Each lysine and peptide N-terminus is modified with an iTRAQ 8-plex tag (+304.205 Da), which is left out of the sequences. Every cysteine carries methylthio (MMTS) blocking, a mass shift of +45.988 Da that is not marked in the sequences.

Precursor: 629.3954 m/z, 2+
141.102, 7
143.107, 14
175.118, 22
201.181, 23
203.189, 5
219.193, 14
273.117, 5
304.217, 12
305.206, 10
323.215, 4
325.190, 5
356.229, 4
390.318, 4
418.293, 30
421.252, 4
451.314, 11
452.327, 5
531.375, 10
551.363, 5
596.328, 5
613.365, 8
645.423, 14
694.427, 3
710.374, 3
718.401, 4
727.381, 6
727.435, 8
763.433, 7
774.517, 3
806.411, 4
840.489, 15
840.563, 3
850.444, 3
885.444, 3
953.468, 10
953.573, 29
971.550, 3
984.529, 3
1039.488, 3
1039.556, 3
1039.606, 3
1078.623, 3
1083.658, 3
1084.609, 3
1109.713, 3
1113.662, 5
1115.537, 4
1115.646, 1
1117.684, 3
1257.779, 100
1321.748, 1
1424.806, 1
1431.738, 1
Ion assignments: {"y1 +R": 175.118, "y5": 613.365, "y7 +LN": 840.489, "b1 +I": 418.293, "b2 +L": 531.375, "b3 +N": 645.423, "b7": 1083.658, "y2-NH3": 273.117, "y5-NH3": 596.328, "y6-NH3": 710.374, "parent": 1257.779}
Best candidate: ILNPLLDR (moderate)
Measured neutral mass: 1256.776 Da

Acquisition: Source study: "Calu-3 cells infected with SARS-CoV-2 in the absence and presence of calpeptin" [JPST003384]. Biological source: Homo sapiens. Experimental condition: strain: Calu-3; material: cells. Proteolysis was carried out with trypsin. For these measurements the instrument was TripleTOF 5600.